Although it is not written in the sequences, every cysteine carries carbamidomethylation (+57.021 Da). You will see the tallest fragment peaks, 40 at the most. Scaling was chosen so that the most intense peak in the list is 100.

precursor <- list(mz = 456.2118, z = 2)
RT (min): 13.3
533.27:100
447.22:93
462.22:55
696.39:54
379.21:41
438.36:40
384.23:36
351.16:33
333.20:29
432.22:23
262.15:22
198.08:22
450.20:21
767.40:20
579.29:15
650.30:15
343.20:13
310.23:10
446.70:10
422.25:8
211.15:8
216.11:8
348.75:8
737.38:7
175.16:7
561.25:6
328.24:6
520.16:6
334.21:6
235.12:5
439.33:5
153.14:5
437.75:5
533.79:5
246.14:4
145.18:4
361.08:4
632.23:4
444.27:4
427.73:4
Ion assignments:
m/z 145.18: b2+
m/z 175.16: y1+
m/z 198.08: b3-H2O+
m/z 216.11: b3+
m/z 262.15: y2+
m/z 333.20: y3+
m/z 348.75: y6++
m/z 361.08: b4-H2O+
m/z 379.21: b4+
m/z 384.23: y7++
m/z 422.25: a5+
m/z 427.73: y8++
m/z 432.22: b5-H2O+
m/z 444.27: y4-H2O+
m/z 447.22: p-H2O++
m/z 450.20: b5+
m/z 462.22: y4+
m/z 533.27: y5+
m/z 561.25: b6-H2O+
m/z 579.29: b6+
m/z 632.23: b7-H2O+
m/z 650.30: b7+
m/z 696.39: y6+
m/z 737.38: b8+
m/z 767.40: y7+
Likeliest peptide: GSAYAEASR
Confidence in the match: 99%
Modifications: none; Calculated monoisotopic mass: 910.4145 Da; Error: -5.9 ppm; Bonds covered: 8 of 8; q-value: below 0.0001; Measured neutral mass: 910.409 Da; Order not fixed by the main ion series: none

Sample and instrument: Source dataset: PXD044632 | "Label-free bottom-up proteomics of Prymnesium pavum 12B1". Biological source: Prymnesium parvum. Sample conditions: strain: 12B1; material: lyophilized cell pellet; extract: tryptic peptides (urea/SDS lysate). The peptides come from proteins digested with trypsin. Acquisition: CID on Orbitrap Fusion. Fragment m/z values are accurate only to about 0.5.